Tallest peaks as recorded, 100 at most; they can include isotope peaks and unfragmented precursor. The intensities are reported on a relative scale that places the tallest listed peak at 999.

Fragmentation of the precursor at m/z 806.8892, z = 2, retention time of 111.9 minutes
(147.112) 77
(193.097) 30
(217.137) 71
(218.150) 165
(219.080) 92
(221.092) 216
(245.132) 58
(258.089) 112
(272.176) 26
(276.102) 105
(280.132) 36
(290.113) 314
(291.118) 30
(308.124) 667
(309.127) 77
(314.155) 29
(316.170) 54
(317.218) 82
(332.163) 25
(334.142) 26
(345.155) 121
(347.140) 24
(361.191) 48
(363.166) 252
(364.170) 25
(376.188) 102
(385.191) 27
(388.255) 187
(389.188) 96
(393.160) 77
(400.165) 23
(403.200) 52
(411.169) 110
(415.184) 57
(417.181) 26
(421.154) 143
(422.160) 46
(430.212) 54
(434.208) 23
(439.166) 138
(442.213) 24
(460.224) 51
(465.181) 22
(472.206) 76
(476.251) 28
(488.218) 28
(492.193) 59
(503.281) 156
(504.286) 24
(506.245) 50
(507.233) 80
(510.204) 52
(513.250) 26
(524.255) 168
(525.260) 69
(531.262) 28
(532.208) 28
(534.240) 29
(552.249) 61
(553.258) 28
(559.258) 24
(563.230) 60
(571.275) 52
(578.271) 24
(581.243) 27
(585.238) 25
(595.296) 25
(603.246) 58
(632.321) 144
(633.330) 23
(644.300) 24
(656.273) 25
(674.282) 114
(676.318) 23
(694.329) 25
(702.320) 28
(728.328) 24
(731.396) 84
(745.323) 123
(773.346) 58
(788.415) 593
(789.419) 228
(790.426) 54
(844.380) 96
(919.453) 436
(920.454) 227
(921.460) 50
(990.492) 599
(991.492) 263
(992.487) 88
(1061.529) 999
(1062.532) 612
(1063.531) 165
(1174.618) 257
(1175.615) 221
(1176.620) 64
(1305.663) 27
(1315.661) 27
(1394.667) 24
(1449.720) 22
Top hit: YGSMIAAMGVEDAVAK
Confidence in the match: 50%
Alternative assignments: YGSMLAAMGVEDAVAK [50%]
The sequence fits with Ile and with Leu.
Measured neutral mass: 1611.764 Da
Labelled peaks (top candidate): 147.11 = y1, 218.15 = y2, 317.22 = y3, 388.26 = y4, 503.28 = y5, 632.32 = y6, 731.40 = y7, 788.42 = y8, 919.45 = y9, 460.22 = y9++, 990.49 = y10, 1061.53 = y11, 531.26 = y11++, 1174.62 = y12, 1305.66 = y13, 1449.72 = y15, 221.09 = b2, 308.12 = b3, 439.17 = b4, 552.25 = b5, 694.33 = b7, 290.11 = b3-H2O, 421.15 = b4-H2O, 534.24 = b5-H2O, 676.32 = b7-H2O, 193.10 = a2, 280.13 = a3, 411.17 = a4, 524.26 = a5, 217.14 = int. MI-CO, 219.08 = int. SM, 245.13 = int. MI, 258.09 = int. GSM-H2O, 276.10 = int. GSM, 314.16 = int. SMI-H2O, 316.17 = int. MIA, 332.16 = int. SMI, 389.19 = int. GSMI, 403.20 = int. SMIA, 415.18 = int. VEDA, 417.18 = int. MGVE, 291.12 = b3-H2O iso1, 309.13 = b3 iso1, 422.16 = b4-H2O iso1, 504.29 = y5 iso1, 525.26 = a5 iso1, 633.33 = y6 iso1, 789.42 = y8 iso1, 790.43 = y8 iso2, 920.45 = y9 iso1, 921.46 = y9 iso2, 991.49 = y10 iso1, 992.49 = y10 iso2, 1062.53 = y11 iso1, 1063.53 = y11 iso2, 1175.62 = y12 iso1, 1176.62 = y12 iso2

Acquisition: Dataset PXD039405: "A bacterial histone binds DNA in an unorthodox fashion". Recorded for this sample: organism: Bdellovibrio bacteriovorus; material: cells; extract: whole cell extract; method: Q Exactive, HCD, 120 min gradient. Enzyme used for proteolysis: trypsin. Tandem mass spectra were obtained by HCD.